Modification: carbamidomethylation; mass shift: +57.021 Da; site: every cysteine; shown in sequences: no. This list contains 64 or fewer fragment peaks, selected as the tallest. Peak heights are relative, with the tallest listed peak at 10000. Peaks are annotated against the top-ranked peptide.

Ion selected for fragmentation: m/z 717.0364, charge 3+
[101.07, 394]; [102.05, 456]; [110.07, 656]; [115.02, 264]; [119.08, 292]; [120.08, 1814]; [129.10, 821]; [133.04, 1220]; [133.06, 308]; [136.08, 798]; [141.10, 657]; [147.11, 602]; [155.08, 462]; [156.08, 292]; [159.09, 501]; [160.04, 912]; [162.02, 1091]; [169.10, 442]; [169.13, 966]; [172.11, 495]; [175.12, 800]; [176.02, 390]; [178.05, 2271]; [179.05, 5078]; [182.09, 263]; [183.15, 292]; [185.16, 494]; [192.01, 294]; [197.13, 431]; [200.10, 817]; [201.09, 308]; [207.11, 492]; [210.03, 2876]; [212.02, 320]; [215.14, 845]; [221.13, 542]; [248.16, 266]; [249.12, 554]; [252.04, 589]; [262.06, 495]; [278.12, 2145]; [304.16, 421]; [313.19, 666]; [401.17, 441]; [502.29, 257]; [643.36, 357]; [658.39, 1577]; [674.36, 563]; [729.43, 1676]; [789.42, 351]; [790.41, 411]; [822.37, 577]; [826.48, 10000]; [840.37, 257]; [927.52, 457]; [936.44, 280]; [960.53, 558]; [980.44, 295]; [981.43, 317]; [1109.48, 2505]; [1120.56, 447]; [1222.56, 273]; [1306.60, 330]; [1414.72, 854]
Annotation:
175.12,y_1
502.29,y_4
658.39,y_6
729.43,y_7
826.48,y_8
927.52,y_9
822.37,b_8
980.44,b_10
1109.48,b_11
1222.56,b_12
1306.60,b_13-17
102.05,immonium E
136.08,immonium Y
Leading candidate: GSTADRYASAELTPAGVEVVR
Certainty: 0.90
Could also be: none in contention
Formula: C91H149N27O33; Calculated mass: 2148.0811 Da; Error: +2.9 ppm; Bond coverage: 9 of 20; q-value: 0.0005; Order taken from the database: G1-A8, S9-A10, G16-V17, E18-V20

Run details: Proteins were cut into peptides with trypsin. For these measurements the instrument was Orbitrap Fusion. These are deconvoluted peaks, so an ion of higher charge, the precursor included, can appear at its 1+ m/z.